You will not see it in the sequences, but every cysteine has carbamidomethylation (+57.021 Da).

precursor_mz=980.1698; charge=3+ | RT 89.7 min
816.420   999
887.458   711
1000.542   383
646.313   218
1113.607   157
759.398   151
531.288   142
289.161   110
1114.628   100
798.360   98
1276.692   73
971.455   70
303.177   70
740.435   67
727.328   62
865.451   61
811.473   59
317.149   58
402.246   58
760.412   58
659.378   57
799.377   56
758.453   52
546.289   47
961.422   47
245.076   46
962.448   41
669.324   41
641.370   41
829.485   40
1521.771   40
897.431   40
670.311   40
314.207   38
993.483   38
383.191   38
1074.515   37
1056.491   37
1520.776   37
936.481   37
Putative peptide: no confident match
Precursor neutral mass: 2937.488 Da

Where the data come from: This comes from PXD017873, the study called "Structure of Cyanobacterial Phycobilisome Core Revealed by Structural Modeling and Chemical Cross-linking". The sample under study is from Synechocystis sp. PCC 6803 substr. GT-S. Experimental condition: treatment: BS3 chemical cross-linking. The digest was prepared with trypsin. Spectrometer: Q Exactive HF.